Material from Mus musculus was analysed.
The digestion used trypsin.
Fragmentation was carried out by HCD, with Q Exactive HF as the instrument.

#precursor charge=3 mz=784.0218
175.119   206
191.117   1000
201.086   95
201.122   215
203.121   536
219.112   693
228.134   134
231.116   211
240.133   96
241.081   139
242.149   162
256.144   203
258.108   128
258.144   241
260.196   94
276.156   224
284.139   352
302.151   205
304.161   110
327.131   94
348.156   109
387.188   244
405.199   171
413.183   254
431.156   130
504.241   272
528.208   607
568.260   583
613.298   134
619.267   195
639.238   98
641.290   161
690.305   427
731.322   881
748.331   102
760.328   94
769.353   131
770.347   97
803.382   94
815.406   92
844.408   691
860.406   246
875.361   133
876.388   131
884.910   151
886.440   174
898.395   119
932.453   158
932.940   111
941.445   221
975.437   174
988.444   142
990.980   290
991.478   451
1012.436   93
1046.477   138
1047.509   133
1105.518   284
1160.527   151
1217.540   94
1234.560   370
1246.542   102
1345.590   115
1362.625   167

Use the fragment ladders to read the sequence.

Neutral precursor mass: 2349.044 Da, from m/z 784.0218 at charge 3+.

y ladder, starting at 19.018 for water plus a proton, read from the C-terminus:
y2 276.156: +257.138 = possibly E + K, or R + T (order not shown)
y3 405.199: +129.043 = E
y4 568.260: +163.061 = Y
y5 731.322: +163.062 = Y
y6 844.408: +113.086 = L/I
y7 991.478: +147.070 = F
y8 1105.518: +114.040 = N
y9 1234.560: +129.042 = E
y10 1362.625: +128.065 = Q
Last y -> MH+ (whole peptide): 987.43 = an unassigned stretch

Start at 1.007 (a proton) and follow the b series from the N-terminus:
b2 219.112: +218.105 = possibly A + F (order not shown)
b3 348.156: +129.044 = E
b(n) 760.328: +412.172 = an unassigned stretch
b(n) 875.361: +115.033 = D
b(n) 988.444: +113.083 = L/I

Combined: <218.105>E<412.172>DLQENFLYYE<257.138>. These steps give only the mass of each gap. L = Leu or Ile.

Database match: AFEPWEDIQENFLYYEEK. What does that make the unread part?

Gap 218.105 -> AF (218.106)
Gap 412.172 -> PWE (412.175)
Gap 257.138 -> EK (257.138)
Peptide mass: 2349.048 Da (calculated).

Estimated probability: 0.99
Peak labels:
276.156  y2 +EK
405.199  y3 +E
568.260  y4 +Y
731.322  y5 +Y
844.408  y6 +L
991.478  y7 +F
1105.518  y8 +N
1234.560  y9 +E
1362.625  y10 +Q
219.112  b2 +AF
348.156  b3 +E
760.328  b6 +PWE
875.361  b7 +D
988.444  b8 +I
258.144  y2-H2O
387.188  y3-H2O
1217.540  y9-NH3
1345.590  y10-NH3
191.117  a2
242.149  int(IQ)
256.144  int(PW-CO)
258.108  int(QE)
284.139  int(PW)
327.131  int(YY)
413.183  int(EPW)
431.156  int(WED)
528.208  int(PWED)
641.290  int(PWEDI)
769.353  int(PWEDIQ)